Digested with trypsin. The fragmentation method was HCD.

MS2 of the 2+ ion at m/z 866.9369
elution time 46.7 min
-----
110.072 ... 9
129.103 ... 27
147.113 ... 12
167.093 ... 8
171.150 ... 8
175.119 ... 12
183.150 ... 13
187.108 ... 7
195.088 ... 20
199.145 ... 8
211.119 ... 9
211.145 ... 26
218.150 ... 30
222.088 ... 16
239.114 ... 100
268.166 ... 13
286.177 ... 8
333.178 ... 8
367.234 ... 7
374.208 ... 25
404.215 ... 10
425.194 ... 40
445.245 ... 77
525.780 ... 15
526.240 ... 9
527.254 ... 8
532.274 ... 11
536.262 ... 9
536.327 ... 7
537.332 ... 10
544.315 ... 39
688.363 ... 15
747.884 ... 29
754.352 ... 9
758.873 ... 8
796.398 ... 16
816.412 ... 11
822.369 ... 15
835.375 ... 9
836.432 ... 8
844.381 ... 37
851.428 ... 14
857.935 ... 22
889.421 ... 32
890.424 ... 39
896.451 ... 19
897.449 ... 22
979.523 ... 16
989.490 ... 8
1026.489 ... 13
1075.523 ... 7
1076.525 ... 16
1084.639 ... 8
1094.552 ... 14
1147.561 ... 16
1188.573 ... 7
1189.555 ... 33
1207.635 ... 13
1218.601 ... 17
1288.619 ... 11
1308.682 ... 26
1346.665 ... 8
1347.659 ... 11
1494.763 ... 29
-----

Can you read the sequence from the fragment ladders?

Precursor (2+) at m/z 866.9369: neutral mass 1731.859 Da.

Stepping through the y ions from the C-terminus, beginning from water plus a proton (19.018):
y1 147.113: +128.095 = K
y2 218.150: +71.037 = A
y3 333.178: +115.028 = D
y4 404.215: +71.037 = A
y5 532.274: +128.059 = Q
y(n) 688.363: +156.089 = a gap that fits R, or G + V (order open)
y(n) 851.428: +163.065 = Y
y(n) 979.523: +128.095 = K
y(n) 1094.552: +115.029 = D
y(n) 1207.635: +113.083 = L/I
y(n) 1308.682: +101.047 = T
y(n) 1494.763: +186.081 = W
From the last y ion to the intact peptide (MH+): 238.10 = a gap that fits H + T (order open)

b-ion ladder, read starting at the N-terminus, from a single proton (1.007):
b2 239.114: +238.107 = a gap that fits H + T (order open)
b3 425.194: +186.080 = W
b4 526.240: +101.046 = T
b6 754.352: +228.112 = a gap that fits D + L/I, or E + V, or M + P (order open)

Result: (238.107 Da)WTLDKY(156.089 Da)QADAK, incomplete where a mass is shown. Read L as L or I.

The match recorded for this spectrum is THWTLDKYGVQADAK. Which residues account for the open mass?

The gap of 238.107 is TH, calculated 238.107.
The gap of 156.089 is GV, calculated 156.090.
Its calculated mass is 1731.858 Da, and the precursor gives 1731.859.

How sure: very high
Explained peaks: 110.072 -> immonium H; 129.103 -> y1-H2O; 147.113 -> y1; 211.119 -> a2; 218.150 -> y2; 239.114 -> b2; 333.178 -> y3; 404.215 -> y4; 425.194 -> b3; 526.240 -> b4; 532.274 -> y5; 688.363 -> y7; 747.884 -> y13++; 754.352 -> b6; 816.412 -> y14++; 851.428 -> y8; 857.935 -> parent-H2O++; 979.523 -> y9; 1094.552 -> y10; 1207.635 -> y11; 1308.682 -> y12; 1494.763 -> y13